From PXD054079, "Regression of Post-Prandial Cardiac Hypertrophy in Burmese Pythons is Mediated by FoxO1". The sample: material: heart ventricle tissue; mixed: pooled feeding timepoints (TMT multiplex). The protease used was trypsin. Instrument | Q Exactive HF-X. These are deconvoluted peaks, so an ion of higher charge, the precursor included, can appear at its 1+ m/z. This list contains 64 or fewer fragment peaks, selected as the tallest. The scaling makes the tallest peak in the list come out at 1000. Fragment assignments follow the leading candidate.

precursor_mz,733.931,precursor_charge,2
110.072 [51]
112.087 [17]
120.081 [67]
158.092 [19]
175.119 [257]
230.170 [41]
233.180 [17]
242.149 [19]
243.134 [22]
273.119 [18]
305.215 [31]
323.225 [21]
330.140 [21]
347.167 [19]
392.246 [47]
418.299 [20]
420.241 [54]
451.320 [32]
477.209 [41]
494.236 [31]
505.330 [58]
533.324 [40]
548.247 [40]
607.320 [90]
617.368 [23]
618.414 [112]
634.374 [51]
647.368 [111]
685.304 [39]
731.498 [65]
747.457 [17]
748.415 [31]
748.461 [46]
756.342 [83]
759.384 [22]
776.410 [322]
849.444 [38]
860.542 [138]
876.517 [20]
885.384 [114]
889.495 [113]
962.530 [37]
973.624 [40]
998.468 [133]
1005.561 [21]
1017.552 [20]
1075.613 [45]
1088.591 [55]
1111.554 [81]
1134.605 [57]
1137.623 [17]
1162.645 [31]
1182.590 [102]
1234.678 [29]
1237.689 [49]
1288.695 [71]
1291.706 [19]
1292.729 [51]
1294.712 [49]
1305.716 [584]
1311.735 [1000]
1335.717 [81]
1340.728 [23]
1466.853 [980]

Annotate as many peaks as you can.
p at 1466.853, y1 at 175.119, b5 at 860.542, b3 at 618.414, y5 at 607.320, imm. F at 120.081, b4 at 731.498, b2 at 505.330, b1 at 392.246, y9 at 1075.613, y4-NH3 at 477.209, b6 at 973.624, y7 at 849.444, y8 at 962.530, cleaved tag at 305.215, y4 at 494.236, y3-NH3 at 330.140, y3 at 347.167, y1-NH3 at 158.092, y2-NH3 at 273.119, imm. R-NH3 at 112.087

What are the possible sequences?
(tmtpro)-SLLLEIFGDR
Posterior probability: 99%

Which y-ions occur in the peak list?
y1, y3, y4, y5, y7, y8 and y9.